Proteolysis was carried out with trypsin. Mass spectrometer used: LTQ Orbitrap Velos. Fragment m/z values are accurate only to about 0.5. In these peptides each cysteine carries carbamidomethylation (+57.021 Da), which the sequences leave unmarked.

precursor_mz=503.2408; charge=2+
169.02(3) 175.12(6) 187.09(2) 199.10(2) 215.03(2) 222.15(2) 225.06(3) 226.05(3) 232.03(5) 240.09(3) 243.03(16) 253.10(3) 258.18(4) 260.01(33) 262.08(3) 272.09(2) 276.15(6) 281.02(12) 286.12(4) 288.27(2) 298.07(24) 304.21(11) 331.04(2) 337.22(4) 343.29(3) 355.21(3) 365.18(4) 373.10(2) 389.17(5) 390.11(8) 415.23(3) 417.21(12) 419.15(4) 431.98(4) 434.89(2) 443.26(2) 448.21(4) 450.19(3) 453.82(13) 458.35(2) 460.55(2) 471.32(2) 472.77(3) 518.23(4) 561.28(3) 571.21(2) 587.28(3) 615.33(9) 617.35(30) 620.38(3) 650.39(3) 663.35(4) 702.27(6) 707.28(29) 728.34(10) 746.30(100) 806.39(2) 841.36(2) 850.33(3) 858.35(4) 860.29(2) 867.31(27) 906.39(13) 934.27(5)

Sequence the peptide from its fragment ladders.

The precursor has m/z 503.2408 and charge 2+, which gives a neutral mass of 1004.467 Da.

y fragments, read from the C-terminus, starting with one water and one proton (19.018):
y1 175.12: +156.10 = R
y2 304.21: +129.09 = E
y3 417.21: +113.00 = L/I
y5 617.35: +200.14 = a mass that would fit A + E, or L/I + S, or T + V
y6 746.30: +128.95 = E
y7 906.39: +160.09 = C(+57.02)
Mass difference, last y ion to MH+: 99.08 = V

The b ladder begins at 1.007 (a proton) and is read from the N-terminus:
b2 260.01: +259.00 = a mass that would fit C(+57.02) + V, or K/Q + M
b3 389.17: +129.16 = E
b4 518.23: +129.06 = E
b6 702.27: +184.04 = a mass that would fit A + L/I, or P + S
End of the b ladder to MH+ - H2O: 285.19 = a mass that would fit E + R, or V + W

Across the two ladders, b 518.23 to the complement of y 417.21: 71.04 = A

The peptide VCEEAIER is the match, with a theoretical mass of 1004.460 Da. Caveat: nothing in these steps tells L from I.

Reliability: firm, 99%
Peak annotations: y1 175.12, a2 232.03, b2 260.01, y2-H2O 286.12, y2 304.21, b3 389.17, y3 417.21, y7^2 453.82, y4-NH3 471.32, b4 518.23, a5 561.28, b5-H2O 571.21, y5 617.35, b6 702.27, y6-H2O 728.34, y6 746.30, y7 906.39